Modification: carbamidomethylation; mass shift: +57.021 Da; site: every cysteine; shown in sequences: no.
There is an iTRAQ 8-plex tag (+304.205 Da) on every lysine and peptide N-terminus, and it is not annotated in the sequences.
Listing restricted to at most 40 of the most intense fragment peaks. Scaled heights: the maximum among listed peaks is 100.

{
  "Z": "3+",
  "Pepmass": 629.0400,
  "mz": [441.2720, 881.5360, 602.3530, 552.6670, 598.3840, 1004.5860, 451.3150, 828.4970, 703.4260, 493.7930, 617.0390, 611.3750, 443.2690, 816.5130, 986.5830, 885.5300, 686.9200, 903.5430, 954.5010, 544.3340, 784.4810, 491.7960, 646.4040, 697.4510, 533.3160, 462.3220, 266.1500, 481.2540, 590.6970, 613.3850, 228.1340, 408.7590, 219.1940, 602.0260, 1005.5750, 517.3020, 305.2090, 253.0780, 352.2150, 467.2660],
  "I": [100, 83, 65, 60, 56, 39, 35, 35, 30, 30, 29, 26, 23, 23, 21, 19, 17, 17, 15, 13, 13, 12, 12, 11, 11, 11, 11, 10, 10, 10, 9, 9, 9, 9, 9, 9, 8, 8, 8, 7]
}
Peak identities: 451.3150 -> y(1) | 598.3840 -> y(2) | 697.4510 -> y(3) | 784.4810 -> y(4) | 881.5360 -> y(5) | 441.2720 -> y(5)(2+) | 491.7960 -> y(6)(2+) | 533.3160 -> b(2) | 646.4040 -> b(3) | 703.4260 -> b(4) | 816.5130 -> b(5) | 903.5430 -> b(6) | 1004.5860 -> b(7) | 885.5300 -> b(6)-H2O | 986.5830 -> b(7)-H2O | 305.2090 -> cleaved tag
Possible identities: {"IDIGLSTPSVFK": "fairly confident"}
PTMs: only the fixed ones | Intensity explained: 53% | Cleavages seen: 10 of 11 | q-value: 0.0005 | Source protein: 4-(cytidine 5'-diphospho)-2-C-methyl-D-erythritol kinase (CMK, B7FUR0) | Species: Phaeodactylum tricornutum

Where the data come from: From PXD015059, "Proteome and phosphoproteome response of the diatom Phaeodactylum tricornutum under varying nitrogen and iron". Organism(s): Phaeodactylum tricornutum. Conditions of this sample: material: cells. Enzyme: trypsin. Instrument for these spectra: LTQ Orbitrap Velos.